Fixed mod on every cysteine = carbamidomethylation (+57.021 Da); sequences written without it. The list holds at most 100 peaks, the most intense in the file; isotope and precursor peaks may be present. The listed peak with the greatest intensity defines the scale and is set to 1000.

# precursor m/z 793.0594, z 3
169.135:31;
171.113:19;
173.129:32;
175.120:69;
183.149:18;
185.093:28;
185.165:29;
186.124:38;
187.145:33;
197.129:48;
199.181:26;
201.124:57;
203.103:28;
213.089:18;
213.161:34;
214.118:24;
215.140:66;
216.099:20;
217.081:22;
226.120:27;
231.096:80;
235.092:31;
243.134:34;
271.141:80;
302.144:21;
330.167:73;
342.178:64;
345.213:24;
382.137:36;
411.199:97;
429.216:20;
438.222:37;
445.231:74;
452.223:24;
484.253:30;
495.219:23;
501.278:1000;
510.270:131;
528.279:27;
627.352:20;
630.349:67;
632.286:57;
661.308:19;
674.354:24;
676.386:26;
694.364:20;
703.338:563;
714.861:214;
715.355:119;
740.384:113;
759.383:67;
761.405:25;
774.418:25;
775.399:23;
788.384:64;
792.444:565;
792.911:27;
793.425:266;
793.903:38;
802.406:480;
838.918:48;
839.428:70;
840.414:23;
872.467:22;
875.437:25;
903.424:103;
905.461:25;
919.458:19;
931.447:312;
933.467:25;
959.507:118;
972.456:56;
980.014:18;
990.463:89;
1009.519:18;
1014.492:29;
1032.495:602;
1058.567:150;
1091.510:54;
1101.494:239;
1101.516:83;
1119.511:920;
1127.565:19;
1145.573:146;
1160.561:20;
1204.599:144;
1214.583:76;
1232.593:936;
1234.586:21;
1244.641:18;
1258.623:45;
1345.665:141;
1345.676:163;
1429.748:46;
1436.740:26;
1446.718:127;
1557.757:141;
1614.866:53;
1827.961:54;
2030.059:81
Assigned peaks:
int GL: 171.113
int LS-28: 173.129
y_1: 175.120
int DP-28: 185.093
int LT-28: 187.145
int LT-18: 197.129
int LS: 201.124
int TE-28: 203.103
int DP: 213.089
int LT: 215.140
a_2: 217.081
int PQ: 226.120
int TE: 231.096
int EL: 243.134
int LSE: 330.167
b_3: 382.137
b_8^2: 452.223
y_4-17: 484.253
b_4: 495.219
y_4: 501.278
b_5: 632.286
y_12^2: 694.364
y_6: 703.338
b_13-18^2: 714.861
b_14^2: 788.384
y_7: 802.406
a_8: 875.437
b_8: 903.424
y_8: 931.447
y_17-17^2: 933.467
b_9-18: 972.456
b_9: 990.463
y_9-18: 1014.492
y_9: 1032.495
a_10: 1091.510
b_10-18: 1101.494
b_10: 1119.511
y_10-18: 1127.565
y_10: 1145.573
a_11: 1204.599
b_11-18: 1214.583
b_11: 1232.593
b_12: 1345.676
b_13: 1446.718
b_14-18: 1557.757
Candidate peptides:
1. DEHLHTGLSELLTEVSDPQTR, firm
Modifications: none | Chemical formula: C100H161N29O38 | Error: +0.3 ppm | Backbone bonds with an ion: 13 of 20 | Order not fixed by the main ion series: D1-H3, T6-L8, S16-D17, P18-T20

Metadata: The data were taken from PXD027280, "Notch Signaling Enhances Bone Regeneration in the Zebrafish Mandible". This one is from Danio rerio. The sample: material: regenerating mandible tissue. The protein sample was treated with trypsin for digestion. Analysis was carried out on Q Exactive HF. The software merged each recognised isotope cluster into one peak at charge 1.